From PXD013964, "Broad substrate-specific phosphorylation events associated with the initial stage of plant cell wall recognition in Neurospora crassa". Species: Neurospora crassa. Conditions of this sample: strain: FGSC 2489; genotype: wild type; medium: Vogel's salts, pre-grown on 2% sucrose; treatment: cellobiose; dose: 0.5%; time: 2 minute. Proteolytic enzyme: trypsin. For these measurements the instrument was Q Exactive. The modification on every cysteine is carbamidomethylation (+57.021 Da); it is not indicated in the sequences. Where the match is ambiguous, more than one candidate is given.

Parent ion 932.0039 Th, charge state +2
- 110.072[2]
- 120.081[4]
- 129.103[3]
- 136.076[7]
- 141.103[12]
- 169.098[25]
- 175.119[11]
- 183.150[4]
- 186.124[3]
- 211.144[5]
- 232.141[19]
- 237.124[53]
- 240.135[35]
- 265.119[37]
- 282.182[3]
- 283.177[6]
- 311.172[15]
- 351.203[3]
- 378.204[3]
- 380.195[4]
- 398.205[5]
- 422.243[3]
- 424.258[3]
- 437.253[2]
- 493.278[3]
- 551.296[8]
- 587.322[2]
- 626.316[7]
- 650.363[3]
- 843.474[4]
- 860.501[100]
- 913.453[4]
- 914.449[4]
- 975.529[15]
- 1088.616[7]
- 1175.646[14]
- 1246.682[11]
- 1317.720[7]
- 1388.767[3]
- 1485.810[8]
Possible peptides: {"TYLPAAASLDPLVNYVR": 0.99}
Mods: none
Elemental formula: C86H135N21O25
Cleavages seen: 13 of 16
Organism: Neurospora crassa
Observed mass: 1861.993 Da
Residues whose order the peaks leave open: T1-Y2, P11-L12, Y15-V16
Peaks accounted for: 136.076 immonium Y, 141.103 internal-PA-28, 169.098 internal-PA, 175.119 y(1), 183.150 internal-LP-28, 211.144 internal-LP, 237.124 a(2), 240.135 internal-PAA, 265.119 b(2), 282.182 internal-LPA, 311.172 internal-PAAA, 378.204 b(3), 398.205 internal-PAAAS, 424.258 internal-PLVN, 437.253 y(3), 551.296 y(4), 587.322 internal-PLVNY, 650.363 y(5), 843.474 y(7)-17, 860.501 y(7), 975.529 y(8), 1088.616 y(9), 1175.646 y(10), 1246.682 y(11), 1317.720 y(12), 1388.767 y(13), 1485.810 y(14)